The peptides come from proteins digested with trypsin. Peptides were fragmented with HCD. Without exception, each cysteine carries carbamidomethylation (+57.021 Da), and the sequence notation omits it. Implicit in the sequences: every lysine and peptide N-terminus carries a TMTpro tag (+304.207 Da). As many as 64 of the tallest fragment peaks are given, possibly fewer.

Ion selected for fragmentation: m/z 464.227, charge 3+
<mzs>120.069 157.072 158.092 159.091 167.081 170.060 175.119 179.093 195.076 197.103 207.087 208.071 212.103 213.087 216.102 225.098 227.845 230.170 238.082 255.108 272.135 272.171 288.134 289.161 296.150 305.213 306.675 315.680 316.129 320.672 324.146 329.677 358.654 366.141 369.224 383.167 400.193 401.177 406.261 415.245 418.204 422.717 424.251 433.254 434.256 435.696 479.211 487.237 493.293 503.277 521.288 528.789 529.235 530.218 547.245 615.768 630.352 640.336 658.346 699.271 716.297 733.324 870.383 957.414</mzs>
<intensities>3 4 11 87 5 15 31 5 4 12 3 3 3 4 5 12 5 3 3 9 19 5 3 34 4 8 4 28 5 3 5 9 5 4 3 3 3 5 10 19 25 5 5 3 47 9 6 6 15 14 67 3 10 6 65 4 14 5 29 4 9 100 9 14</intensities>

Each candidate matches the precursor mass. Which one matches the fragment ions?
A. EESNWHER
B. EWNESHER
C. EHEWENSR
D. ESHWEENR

D
Matched b and y ions: 4 for A, 4 for B, 4 for C and 15 for D.

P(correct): 0.99
Peak identities:
  158.092 y1-NH3
  159.091 W immonium
  175.119 y1
  197.103 internal-SH-CO
  207.087 internal-SH-H2O
  225.098 internal-SH
  272.135 y2-NH3
  288.134 internal-WE-CO
  289.161 y2
  296.150 internal-HW-CO
  305.213 whole tag
  316.129 internal-WE
  320.672 b3-H2O++
  324.146 internal-HW
  329.677 b3++
  358.654 y5-NH3++
  400.193 y3-H2O
  401.177 y3-NH3
  406.261 a1
  418.204 y3
  422.717 b4++
  434.256 b1
  435.696 y6++
  479.211 y7++
  487.237 b5++
  493.293 a2
  503.277 b2-H2O
  521.288 b2
  529.235 y4-H2O
  530.218 y4-NH3
  547.245 y4
  630.352 a3
  640.336 b3-H2O
  658.346 b3
  716.297 y5-NH3
  733.324 y5
  870.383 y6
  957.414 y7